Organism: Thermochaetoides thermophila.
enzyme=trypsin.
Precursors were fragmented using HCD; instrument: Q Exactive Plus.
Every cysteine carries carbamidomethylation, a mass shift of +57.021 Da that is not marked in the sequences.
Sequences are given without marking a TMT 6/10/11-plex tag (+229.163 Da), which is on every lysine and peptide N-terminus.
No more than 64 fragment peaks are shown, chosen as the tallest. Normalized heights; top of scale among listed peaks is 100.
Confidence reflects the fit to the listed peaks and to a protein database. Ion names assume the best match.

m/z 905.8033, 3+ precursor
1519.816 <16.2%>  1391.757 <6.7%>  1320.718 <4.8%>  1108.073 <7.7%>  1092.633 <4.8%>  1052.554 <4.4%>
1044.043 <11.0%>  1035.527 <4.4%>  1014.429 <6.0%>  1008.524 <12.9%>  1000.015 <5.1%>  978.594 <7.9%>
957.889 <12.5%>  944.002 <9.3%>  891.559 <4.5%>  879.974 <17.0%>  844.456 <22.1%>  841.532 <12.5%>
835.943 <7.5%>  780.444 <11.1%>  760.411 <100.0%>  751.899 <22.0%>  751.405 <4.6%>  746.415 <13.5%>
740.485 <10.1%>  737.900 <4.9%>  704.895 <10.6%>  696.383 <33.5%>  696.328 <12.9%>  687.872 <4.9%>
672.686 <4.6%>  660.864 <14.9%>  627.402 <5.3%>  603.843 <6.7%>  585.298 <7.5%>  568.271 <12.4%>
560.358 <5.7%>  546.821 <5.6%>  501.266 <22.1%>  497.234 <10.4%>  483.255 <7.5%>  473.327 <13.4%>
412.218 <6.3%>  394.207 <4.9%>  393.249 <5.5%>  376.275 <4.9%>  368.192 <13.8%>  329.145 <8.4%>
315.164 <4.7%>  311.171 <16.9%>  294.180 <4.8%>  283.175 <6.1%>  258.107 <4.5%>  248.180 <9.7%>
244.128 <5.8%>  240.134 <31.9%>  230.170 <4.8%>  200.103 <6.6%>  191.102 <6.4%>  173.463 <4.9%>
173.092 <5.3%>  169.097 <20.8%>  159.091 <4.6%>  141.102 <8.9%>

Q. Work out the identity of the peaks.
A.
mz,ion
191.10,y2+
501.27,y6+
627.40,b4+
740.49,b5+
841.53,b6+
978.59,b7+
1092.63,b8+
546.82,b8++
603.84,b9++
1320.72,b10+
660.86,b10++
1391.76,b11+
696.38,b11++
1519.82,b12+
760.41,b12++
844.46,b14++
879.97,b15++
944.00,b16++
1008.52,b17++
1044.04,b18++
1108.07,b19++
173.09,y2-H2O+
244.13,y3-H2O+
315.16,y4-H2O+
483.26,y6-H2O+
687.87,b11-NH3++
751.41,b12-H2O++
751.90,b12-NH3++
835.94,b14-NH3++
1000.02,b17-NH3++
1035.53,b18-NH3++
141.10,int(PA-CO)
169.10,int(PA)
200.10,int(AQ)
240.13,int(PAA)
258.11,int(QE)
311.17,int(PAAA)
329.15,int(AQE)
368.19,int(AQPA)
412.22,int(PAAAT)
497.23,int(PAAQE)
568.27,int(PAAQEA)
230.17,cleaved tag

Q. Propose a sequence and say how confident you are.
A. VLNALTHNNNAQPAAQEAQPAAATA
ID confidence: confident

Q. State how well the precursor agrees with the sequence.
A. The theoretical m/z is 905.8052, which gives an error of -2.1 ppm.